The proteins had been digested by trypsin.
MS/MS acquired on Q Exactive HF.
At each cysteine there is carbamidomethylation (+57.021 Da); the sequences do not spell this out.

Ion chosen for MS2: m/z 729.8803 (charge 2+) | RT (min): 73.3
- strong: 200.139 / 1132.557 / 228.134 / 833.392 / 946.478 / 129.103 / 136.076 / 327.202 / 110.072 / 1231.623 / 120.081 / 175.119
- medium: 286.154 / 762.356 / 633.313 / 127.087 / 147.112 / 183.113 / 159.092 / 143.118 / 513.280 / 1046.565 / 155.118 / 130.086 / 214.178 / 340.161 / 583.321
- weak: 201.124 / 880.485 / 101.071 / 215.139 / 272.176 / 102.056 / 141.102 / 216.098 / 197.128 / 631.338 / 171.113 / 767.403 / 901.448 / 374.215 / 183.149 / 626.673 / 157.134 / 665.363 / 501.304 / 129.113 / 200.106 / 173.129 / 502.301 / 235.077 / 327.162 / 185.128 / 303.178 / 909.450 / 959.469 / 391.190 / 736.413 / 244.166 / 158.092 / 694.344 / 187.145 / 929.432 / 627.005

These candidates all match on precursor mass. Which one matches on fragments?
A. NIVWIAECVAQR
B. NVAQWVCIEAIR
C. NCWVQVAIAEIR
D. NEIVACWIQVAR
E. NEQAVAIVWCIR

(A)

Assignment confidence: 99%
Annotation: 101.071 (immonium Q), 102.056 (immonium E), 129.113 (immonium R), 143.118 (internal VA-CO), 157.134 (internal IA-CO), 158.092 (y1-NH3), 159.092 (immonium W), 171.113 (internal VA), 175.119 (y1), 185.128 (internal IA), 200.139 (a2), 228.134 (b2), 286.154 (y2-NH3), 303.178 (y2), 327.202 (b3), 374.215 (y3), 513.280 (b4), 633.313 (y5), 762.356 (y6), 833.392 (y7), 946.478 (y8), 1132.557 (y9), 1231.623 (y10)